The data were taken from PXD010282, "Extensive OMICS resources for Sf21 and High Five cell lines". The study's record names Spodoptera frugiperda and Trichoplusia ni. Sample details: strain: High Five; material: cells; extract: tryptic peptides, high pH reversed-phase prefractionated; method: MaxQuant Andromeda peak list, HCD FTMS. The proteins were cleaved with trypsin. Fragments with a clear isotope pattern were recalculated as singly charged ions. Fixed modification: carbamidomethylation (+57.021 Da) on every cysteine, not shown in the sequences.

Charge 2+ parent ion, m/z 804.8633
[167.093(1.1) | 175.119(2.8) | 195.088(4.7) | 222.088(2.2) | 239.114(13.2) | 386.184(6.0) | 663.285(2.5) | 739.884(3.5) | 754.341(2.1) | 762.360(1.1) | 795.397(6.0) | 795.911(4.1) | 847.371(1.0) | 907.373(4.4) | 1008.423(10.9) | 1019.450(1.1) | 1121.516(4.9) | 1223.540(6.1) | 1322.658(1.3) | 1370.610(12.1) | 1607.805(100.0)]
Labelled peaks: 663.285 y5 | 762.360 y6 | 1019.450 y8 | 1223.540 y10 | 1370.610 y11 | 754.341 y12^2+ | 239.114 b2 | 386.184 b3 | 847.371 b7
Likeliest peptide: THFGFQEVEEEEK
Match confidence: confident, 99%
Mods: none | Chemical formula: C71H101N17O26 | Error: +1.0 ppm | Intensity explained: 24% | Bond coverage: 6 of 12 | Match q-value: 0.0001 | Protein: 2-methoxy-6-polyprenyl-1,4-benzoquinol methylase, mitochondrial (LOC113495588, A0A7E5VPU2)